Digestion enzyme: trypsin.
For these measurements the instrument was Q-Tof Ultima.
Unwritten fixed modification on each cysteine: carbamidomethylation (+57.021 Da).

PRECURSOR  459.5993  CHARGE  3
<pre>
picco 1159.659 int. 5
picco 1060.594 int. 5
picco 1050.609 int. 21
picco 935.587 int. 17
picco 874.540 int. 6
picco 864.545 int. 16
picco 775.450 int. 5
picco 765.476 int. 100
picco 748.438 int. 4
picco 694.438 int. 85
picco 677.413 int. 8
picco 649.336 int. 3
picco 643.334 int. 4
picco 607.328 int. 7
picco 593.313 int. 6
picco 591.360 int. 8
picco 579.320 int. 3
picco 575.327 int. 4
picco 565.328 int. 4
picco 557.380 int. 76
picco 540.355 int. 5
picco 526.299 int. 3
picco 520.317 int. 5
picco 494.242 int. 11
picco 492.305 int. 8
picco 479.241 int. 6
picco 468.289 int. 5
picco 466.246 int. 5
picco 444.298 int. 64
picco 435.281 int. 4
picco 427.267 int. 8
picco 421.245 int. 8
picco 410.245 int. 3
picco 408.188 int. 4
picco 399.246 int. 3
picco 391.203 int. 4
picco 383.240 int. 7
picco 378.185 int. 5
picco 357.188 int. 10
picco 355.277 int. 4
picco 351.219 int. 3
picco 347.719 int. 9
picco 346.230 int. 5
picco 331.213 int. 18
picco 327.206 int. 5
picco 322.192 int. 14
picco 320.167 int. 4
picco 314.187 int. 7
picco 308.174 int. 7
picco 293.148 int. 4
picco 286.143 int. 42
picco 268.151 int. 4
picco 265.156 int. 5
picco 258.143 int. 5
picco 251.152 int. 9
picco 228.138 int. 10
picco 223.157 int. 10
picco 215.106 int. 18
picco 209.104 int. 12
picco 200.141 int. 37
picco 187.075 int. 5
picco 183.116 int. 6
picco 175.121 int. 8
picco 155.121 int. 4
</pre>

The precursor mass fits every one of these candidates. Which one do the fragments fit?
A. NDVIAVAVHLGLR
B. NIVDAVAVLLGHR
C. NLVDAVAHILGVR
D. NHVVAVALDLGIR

C, which is NLVDAVAHILGVR.

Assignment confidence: 0.99
Annotated peaks:
* 175.121 = y1
* 200.141 = a2
* 209.104 = int. AH
* 223.157 = int. HI-28
* 228.138 = b2
* 251.152 = int. HI
* 286.143 = int. VDA
* 308.174 = int. VAH
* 314.187 = y3-17
* 327.206 = b3
* 331.213 = y3
* 347.719 = y6^2+
* 383.240 = y7^2+
* 427.267 = y4-17
* 444.298 = y4
* 468.289 = y9^2+
* 540.355 = y5-17
* 557.380 = y5
* 677.413 = y6-17
* 694.438 = y6
* 748.438 = y7-17
* 765.476 = y7
* 864.545 = y8
* 935.587 = y9
* 1050.609 = y10